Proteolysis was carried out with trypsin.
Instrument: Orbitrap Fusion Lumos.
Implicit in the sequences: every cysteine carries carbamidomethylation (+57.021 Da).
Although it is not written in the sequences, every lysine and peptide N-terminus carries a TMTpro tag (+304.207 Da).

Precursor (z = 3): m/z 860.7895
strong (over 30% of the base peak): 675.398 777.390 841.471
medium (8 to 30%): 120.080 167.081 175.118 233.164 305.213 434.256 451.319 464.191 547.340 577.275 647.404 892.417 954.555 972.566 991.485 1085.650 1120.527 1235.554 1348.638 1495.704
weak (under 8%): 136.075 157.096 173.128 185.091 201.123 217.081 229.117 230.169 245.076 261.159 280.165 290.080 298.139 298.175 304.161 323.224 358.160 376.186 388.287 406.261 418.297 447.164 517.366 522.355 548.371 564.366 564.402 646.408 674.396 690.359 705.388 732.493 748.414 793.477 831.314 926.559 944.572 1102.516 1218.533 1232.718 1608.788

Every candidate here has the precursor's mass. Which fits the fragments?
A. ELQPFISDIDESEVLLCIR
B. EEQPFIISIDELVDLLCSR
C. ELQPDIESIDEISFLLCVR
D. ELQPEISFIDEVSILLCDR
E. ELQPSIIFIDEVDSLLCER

The answer is E, ELQPSIIFIDEVDSLLCER.

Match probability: 0.99
Annotated peaks: 175.118 y1 | 304.161 y2 | 464.191 y3 | 577.275 y4 | 690.359 y5 | 777.390 y6 | 892.417 y7 | 991.485 y8 | 1120.527 y9 | 1235.554 y10 | 1348.638 y11 | 1495.704 y12 | 1608.788 y13 | 434.256 b1 | 547.340 b2 | 675.398 b3 | 972.566 b6 | 1085.650 b7 | 1232.718 b8 | 447.164 y3-NH3 | 1102.516 y9-H2O | 1218.533 y10-NH3 | 841.471 b5-H2O | 954.555 b6-H2O | 406.261 a1 | 647.404 a3 | 944.572 a6 | 157.096 internal-PS-CO | 167.081 internal-PS-H2O | 173.128 internal-SI-CO | 185.091 internal-PS | 201.123 internal-SI | 217.081 internal-DE-CO | 229.117 internal-ID | 233.164 internal-IF-CO | 245.076 internal-DE | 261.159 internal-IF | 280.165 internal-PSI-H2O | 290.080 internal-CE | 298.175 internal-PSI | 358.160 internal-IDE | 376.186 internal-FID | 120.080 imm(F) | 305.213 cleaved tag